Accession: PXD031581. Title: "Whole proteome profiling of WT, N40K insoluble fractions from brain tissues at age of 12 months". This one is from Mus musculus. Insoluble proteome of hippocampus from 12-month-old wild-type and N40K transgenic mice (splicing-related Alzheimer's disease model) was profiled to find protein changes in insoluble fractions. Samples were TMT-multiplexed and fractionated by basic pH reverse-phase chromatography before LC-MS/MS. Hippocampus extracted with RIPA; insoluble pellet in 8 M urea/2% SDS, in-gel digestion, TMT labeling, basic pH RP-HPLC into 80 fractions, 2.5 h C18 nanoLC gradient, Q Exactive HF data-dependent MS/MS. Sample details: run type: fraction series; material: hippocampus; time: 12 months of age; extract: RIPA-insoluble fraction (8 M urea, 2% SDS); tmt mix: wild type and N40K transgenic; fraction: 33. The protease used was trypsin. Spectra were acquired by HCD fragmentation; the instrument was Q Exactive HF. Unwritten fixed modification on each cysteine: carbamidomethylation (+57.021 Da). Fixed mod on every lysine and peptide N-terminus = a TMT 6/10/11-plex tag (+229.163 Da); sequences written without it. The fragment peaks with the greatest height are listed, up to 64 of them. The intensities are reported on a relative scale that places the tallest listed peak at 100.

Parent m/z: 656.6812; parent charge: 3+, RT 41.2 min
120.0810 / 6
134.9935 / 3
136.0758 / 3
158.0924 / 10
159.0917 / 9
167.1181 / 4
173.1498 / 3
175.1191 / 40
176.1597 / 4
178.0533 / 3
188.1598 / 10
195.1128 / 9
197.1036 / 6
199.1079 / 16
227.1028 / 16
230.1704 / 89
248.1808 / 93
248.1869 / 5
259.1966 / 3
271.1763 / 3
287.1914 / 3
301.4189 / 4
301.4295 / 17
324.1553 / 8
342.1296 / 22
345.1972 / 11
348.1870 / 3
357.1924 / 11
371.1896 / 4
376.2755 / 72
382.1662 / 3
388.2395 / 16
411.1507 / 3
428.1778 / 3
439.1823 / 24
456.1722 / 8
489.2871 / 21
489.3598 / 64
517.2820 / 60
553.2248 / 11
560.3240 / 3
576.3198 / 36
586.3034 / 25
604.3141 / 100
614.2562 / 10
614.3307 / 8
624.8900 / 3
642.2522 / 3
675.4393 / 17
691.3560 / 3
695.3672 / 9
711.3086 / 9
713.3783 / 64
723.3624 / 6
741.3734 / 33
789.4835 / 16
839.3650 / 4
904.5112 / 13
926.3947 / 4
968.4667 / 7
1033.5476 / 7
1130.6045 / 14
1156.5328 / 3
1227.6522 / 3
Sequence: GTESHPPEDNWLK
Probability: 99%
Modifications: only the fixed ones; Chemical formula: C82[13C]8H136N20[15N]2O27; Monoisotopic mass: 1967.0154 Da; Precursor mass error: +3.2 ppm; Cleavages seen: 12 of 12; Protein: TGF-beta-activated kinase 1 and MAP3K7-binding protein 1 (Tab1, Q8CF89); Protein positions: 43-55; Organism: Mus musculus
Identified fragments:
376.2755 y1
489.3598 y2
675.4393 y3
789.4835 y4
904.5112 y5
1033.5476 y6
1130.6045 y7
1227.6522 y8
614.3307 y8²⁺
287.1914 b1
388.2395 b2
517.2820 b3
604.3141 b4
741.3734 b5
371.1896 b5²⁺
586.3034 b4-H2O
723.3624 b5-H2O
259.1966 a1
489.2871 a3
576.3198 a4
713.3783 a5
167.1181 internal PP-CO
195.1128 internal PP
199.1079 internal PE-CO
227.1028 internal PE
324.1553 internal PPE
342.1296 internal PED
439.1823 internal PPED
456.1722 internal PEDN
553.2248 internal PPEDN
642.2522 internal PEDNW
159.0917 W immonium
230.1704 intact tag